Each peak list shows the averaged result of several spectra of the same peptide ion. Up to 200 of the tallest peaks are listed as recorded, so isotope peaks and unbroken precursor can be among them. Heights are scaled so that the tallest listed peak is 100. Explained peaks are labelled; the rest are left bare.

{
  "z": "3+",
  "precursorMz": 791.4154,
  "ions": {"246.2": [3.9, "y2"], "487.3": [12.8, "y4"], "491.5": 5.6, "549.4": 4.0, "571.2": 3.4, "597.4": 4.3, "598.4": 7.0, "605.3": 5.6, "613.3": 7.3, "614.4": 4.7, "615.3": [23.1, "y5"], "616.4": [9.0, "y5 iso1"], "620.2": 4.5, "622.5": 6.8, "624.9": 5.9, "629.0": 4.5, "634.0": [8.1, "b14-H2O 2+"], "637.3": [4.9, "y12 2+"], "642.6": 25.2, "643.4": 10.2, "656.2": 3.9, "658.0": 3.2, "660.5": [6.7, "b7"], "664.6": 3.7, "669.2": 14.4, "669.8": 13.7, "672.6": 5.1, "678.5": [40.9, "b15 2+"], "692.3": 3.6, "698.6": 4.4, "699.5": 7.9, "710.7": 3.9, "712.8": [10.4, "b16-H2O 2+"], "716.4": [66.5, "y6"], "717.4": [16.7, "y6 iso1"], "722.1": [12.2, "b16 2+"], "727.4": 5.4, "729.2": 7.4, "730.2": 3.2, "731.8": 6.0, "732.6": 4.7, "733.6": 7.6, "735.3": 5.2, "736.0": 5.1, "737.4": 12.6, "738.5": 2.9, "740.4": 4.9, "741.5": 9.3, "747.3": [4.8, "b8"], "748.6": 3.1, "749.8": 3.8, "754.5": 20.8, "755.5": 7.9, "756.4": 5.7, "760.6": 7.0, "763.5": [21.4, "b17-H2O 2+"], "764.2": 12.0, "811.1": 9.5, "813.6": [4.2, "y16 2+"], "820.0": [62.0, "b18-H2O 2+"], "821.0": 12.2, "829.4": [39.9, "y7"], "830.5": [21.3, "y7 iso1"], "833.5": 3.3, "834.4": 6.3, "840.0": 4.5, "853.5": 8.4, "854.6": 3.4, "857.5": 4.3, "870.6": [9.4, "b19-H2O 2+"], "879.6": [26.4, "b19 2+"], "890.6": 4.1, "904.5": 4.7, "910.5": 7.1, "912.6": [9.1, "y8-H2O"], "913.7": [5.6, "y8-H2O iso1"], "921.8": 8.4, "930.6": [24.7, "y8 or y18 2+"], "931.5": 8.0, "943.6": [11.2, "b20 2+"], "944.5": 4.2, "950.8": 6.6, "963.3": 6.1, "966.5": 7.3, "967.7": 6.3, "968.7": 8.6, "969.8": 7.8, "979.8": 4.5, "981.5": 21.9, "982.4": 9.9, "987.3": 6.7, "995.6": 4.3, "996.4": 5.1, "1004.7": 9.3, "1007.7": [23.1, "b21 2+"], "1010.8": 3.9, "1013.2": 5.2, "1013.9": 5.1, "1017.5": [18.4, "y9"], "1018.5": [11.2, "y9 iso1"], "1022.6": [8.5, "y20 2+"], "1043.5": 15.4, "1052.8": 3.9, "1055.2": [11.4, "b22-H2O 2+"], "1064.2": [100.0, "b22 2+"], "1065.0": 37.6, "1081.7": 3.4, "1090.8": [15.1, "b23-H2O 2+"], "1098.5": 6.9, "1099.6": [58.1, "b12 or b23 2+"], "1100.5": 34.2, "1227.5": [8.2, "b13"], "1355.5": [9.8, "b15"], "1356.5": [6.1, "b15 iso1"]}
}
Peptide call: AASVALFSGHASQGASTITQQLAR
Assignment confidence: 99%
Modifications: none
Chemical formula: C101H166N32O34
Matched intensity: 54%
Bonds covered: 13 of 23

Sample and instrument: The biological source of the sample is Escherichia coli. Fragmented by CID. Fragment m/z values are accurate only to about 0.5.